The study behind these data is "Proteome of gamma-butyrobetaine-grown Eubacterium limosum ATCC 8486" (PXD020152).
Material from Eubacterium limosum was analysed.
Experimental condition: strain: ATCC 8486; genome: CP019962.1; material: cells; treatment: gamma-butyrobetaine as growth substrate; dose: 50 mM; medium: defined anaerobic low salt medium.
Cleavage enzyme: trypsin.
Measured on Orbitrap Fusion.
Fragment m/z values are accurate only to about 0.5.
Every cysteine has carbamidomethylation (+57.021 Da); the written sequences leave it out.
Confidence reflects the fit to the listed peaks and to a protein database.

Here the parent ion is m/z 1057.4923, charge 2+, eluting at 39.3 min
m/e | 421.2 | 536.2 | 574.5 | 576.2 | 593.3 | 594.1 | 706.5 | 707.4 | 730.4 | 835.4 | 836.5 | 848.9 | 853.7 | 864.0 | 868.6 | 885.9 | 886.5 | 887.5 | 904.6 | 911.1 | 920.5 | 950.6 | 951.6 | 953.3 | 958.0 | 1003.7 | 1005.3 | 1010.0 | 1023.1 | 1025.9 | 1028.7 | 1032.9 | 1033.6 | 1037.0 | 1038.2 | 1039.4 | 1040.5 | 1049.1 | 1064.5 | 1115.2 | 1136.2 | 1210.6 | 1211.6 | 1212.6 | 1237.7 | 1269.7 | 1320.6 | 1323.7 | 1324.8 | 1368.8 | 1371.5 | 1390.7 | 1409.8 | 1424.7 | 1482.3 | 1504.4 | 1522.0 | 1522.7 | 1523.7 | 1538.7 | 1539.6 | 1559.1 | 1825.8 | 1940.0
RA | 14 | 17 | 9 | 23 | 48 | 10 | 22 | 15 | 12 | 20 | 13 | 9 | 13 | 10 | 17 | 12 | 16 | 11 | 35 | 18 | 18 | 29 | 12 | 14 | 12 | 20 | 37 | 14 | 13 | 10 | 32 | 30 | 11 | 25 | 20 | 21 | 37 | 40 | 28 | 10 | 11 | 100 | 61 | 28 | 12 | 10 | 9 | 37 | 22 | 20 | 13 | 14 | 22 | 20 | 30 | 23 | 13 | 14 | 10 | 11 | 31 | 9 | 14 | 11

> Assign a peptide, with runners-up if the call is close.
1. FELADGGTIFLDEIGDMDR (0.99)

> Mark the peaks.
421.2: y3 +MDR
536.2: y4 +D
593.3: y5 +G
706.5: y6 +I
835.4: y7 +E
950.6: y8 +D
1210.6: y10 +FL
1323.7: y11 +I
1424.7: y12 +T
1538.7: y14 +GG
576.2: b5
904.6: b9
1940.0: b18
886.5: b9-H2O
1033.6: b10-H2O
1390.7: b13-H2O
594.1: y5 13C
836.5: y7 13C
887.5: b9-H2O 13C
951.6: y8 13C
1211.6: y10 13C
1324.8: y11 13C